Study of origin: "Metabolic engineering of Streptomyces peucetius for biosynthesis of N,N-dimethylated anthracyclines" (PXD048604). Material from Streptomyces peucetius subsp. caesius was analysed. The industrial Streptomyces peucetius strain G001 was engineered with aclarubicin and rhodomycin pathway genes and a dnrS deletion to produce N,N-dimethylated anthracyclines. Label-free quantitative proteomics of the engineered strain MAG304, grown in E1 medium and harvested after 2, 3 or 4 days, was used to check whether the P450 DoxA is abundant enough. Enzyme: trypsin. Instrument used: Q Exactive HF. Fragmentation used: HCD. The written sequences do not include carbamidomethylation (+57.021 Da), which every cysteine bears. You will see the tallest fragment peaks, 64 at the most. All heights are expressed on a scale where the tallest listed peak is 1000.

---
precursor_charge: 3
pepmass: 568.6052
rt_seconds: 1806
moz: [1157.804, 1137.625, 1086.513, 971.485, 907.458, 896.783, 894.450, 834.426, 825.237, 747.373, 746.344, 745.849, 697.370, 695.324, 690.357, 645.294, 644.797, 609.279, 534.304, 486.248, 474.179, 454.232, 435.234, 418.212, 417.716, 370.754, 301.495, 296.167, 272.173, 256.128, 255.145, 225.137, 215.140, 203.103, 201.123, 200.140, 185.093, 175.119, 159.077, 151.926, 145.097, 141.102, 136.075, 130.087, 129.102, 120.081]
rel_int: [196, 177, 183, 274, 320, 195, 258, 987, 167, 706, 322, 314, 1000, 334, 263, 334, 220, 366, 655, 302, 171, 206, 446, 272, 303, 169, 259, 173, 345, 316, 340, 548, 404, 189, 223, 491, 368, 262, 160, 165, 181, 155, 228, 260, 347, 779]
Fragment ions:
175.119  y1 +R
272.173  y2 +P
435.234  y3 +Y
534.304  y4 +V
697.370  y5 +Y
834.426  y6 +H
417.716  y6^2+
971.485  y7 +H
486.248  y7^2+
1086.513  y8 +D
609.279  y9^2+ +M
644.797  y10^2+ +A
695.324  y11^2+ +T
745.849  y12^2+ +T
255.145  y2-NH3
418.212  y3-NH3
185.093  int. TT-H2O
201.123  int. VT
203.103  int. TT
136.075  immonium Y
645.294  y10^2+ isotope
746.344  y12^2+ isotope
Sequences that fit:
  GGVTTAMDHHYVYPR (prob. 0.99)
Formula: C75H110N22O22S | Error: +3.0 ppm | Matched intensity: 54% | Protein: 8-oxoguanine deaminase (OGH68_30125, A0ABY6IE61) | Protein positions: 127-141 | Organism: Streptomyces peucetius